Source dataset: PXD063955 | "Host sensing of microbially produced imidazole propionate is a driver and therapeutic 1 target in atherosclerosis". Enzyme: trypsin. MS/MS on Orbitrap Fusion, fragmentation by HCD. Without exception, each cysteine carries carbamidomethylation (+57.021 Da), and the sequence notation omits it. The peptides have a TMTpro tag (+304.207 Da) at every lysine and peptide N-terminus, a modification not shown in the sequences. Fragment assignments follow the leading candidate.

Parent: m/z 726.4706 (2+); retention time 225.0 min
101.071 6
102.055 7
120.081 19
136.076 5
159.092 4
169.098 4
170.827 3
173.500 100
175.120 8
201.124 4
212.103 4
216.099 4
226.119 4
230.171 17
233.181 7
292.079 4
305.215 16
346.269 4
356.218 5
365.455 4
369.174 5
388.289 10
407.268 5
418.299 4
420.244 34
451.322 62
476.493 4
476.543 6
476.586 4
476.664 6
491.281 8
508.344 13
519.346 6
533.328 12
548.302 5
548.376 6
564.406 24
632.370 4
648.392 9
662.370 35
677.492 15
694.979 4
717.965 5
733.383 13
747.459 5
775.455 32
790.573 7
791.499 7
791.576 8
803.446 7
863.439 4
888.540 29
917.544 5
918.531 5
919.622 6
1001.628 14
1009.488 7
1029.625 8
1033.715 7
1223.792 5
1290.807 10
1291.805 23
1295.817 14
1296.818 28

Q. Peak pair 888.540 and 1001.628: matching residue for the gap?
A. The residue mass of leucine or isoleucine (L/I) is 113.084, which matches the gap of 113.088.

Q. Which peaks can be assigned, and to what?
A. {"451.322": "y1", "564.406": "y2", "677.492": "y3", "790.573": "y4", "919.622": "y5", "420.244": "b1", "533.328": "b2", "662.370": "b3", "775.455": "b4", "888.540": "b5", "1001.628": "b6", "508.344": "y6-NH3++", "747.459": "a4", "717.965": "precursor-NH3++", "356.218": "int. IEL", "102.055": "Imm-E", "305.215": "whole tag"}

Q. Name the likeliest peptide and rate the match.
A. DIELLLK
Est. probability: 95%